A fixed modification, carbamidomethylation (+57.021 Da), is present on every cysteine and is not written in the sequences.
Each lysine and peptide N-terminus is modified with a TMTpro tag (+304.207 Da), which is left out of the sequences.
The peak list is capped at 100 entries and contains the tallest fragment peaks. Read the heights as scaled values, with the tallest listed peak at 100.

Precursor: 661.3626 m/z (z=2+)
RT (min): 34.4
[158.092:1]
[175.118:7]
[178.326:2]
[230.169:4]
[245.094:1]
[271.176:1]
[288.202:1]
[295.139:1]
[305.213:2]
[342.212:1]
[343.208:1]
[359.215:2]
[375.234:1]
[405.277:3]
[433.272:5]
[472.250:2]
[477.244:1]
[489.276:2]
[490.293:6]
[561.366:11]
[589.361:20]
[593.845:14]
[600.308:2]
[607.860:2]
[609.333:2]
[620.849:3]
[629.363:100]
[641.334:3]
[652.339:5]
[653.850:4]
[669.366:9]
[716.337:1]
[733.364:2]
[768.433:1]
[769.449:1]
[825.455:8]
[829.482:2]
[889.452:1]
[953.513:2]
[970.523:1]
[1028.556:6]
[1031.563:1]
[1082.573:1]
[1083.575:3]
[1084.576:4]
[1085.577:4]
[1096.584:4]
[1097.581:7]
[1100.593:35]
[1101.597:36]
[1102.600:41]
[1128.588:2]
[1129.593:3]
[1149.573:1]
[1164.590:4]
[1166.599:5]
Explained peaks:
158.092 y1-NH3
175.118 y1
271.176 y2-NH3
288.202 y2
305.213 whole tag
375.234 y3
405.277 a1
433.272 b1
472.250 y4-NH3
489.276 y4
490.293 b2
561.366 a3
589.361 b3
629.363 p-CH4SO++
669.366 y6-CH4SO
716.337 y6-NH3
733.364 y6
768.433 y7-CH4SO
769.449 b5-CH4SO
825.455 y8-CH4SO
889.452 y8
970.523 b7-CH4SO
1129.593 b8-H2O
Peptide: QGVPM[+15.9949]NSLR [99%]
Modified residues: oxidation on M5; Elemental formula: C49[13C]7H97N15[15N]2O17S; Monoisotopic mass: 1320.7145 Da; Precursor error: -2.9 ppm; Explained intensity: 48%; Organism: Homo sapiens; Measured neutral mass: 1320.711 Da; Residues whose order the peaks leave open: P4-M5

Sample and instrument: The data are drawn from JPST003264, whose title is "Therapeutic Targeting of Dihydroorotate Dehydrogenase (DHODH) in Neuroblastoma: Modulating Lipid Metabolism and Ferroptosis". Species of origin: Homo sapiens. Digest: trypsin. The measurements used Orbitrap Fusion Lumos as the mass spectrometer and HCD for fragmentation.